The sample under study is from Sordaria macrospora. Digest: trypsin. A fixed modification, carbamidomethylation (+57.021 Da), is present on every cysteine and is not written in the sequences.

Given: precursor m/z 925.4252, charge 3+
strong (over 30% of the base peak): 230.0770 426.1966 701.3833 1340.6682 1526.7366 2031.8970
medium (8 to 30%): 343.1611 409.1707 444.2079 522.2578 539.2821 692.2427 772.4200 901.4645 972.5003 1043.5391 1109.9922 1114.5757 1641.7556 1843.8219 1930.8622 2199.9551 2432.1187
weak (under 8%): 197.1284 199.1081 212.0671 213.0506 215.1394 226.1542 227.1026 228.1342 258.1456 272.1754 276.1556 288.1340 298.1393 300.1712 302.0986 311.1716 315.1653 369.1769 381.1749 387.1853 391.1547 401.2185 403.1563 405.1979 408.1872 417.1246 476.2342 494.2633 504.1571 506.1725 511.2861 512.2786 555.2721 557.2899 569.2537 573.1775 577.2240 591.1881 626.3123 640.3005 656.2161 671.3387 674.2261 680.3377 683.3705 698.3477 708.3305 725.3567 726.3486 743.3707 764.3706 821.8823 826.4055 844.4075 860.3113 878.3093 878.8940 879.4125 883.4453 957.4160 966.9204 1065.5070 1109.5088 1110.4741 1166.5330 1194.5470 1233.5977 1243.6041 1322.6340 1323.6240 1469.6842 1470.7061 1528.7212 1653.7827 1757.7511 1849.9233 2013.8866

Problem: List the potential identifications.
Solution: {"DNLTLWTSSDN[+0.9840]GEPEAAAEAPKAEEK": "85%"}

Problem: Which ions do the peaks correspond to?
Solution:
internal LT-H2O	197.1284
internal EP-CO	199.1081
b2-H2O	212.0671
b2-NH3	213.0506
internal LT	215.1394
internal PK	226.1542
internal EP	227.1026
internal NL	228.1342
b2	230.0770
y2-H2O	258.1456
internal LW-CO	272.1754
y2	276.1556
internal WT	288.1340
internal PEA	298.1393
internal LW	300.1712
internal N[+0.9840]GE	302.0986
a3	315.1653
b3	343.1611
internal PEAA	369.1769
y3-H2O	387.1853
internal TLW	401.2185
y3	405.1979
internal DN[+0.9840]GE	417.1246
b4-H2O	426.1966
b4	444.2079
y4	476.2342
b5-H2O	539.2821
b5	557.2899
internal PEAAAE	569.2537
y6-H2O	683.3705
y6	701.3833
b6-H2O	725.3567
b6-NH3	726.3486
b6	743.3707
y7	772.4200
b7-H2O	826.4055
y17++	878.8940
y8-H2O	883.4453
y8	901.4645
y19-NH3++	957.4160
y9	972.5003
y10	1043.5391
y11	1114.5757
y12	1243.6041
y13	1340.6682
y15	1526.7366
y16	1641.7556
y18	1843.8219
y19	1930.8622
y20-H2O	2013.8866
y20	2031.8970
y21-H2O	2199.9551
y23	2432.1187

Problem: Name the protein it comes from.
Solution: 14-3-3 domain-containing protein (SMACR_04577, A0A8S9A2I6), residues 206 to 231.

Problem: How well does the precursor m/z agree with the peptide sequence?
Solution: Taking 925.4262 as the calculated m/z, the error equals -1.0 ppm.

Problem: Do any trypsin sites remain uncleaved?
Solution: The peptide has 1, after K22.